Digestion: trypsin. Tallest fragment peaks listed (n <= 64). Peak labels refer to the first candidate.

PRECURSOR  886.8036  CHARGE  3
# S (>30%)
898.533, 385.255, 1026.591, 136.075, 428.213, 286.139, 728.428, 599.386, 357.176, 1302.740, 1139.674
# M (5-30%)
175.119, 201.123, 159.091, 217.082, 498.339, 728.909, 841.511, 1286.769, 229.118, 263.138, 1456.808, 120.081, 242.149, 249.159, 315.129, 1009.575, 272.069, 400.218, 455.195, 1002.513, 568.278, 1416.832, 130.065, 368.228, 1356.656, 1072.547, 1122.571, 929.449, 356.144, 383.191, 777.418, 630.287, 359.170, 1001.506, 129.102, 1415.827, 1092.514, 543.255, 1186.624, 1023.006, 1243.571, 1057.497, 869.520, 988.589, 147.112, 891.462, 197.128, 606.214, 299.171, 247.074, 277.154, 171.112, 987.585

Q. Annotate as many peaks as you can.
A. 175.12: y1 | 385.26: y3 | 498.34: y4 | 599.39: y5 | 728.43: y6 | 841.51: y7 | 898.53: y8 | 1026.59: y9 | 1139.67: y10 | 1302.74: y11 | 1415.83: y12 | 229.12: b2 | 286.14: b3 | 357.18: b4 | 428.21: b5 | 1057.50: b11 | 1243.57: b12 | 1356.66: b13 | 368.23: y3-NH3 | 201.12: a2 | 400.22: a5 | 171.11: LG internal | 242.15: IQ internal | 249.16: LY-CO internal | 277.15: LY internal | 299.17: IQG internal | 359.17: PFN internal | 543.26: PSPFN internal | 630.29: PSPFNS internal | 120.08: immonium F | 136.08: immonium Y | 159.09: immonium W | 1416.83: y12 13C

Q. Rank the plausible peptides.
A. DLGAAPSPFNSWLYIQGLETLPLR, probability 99%

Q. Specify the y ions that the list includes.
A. y1, y3, y4, y5, y6, y7, y8, y9, y10, y11 and y12.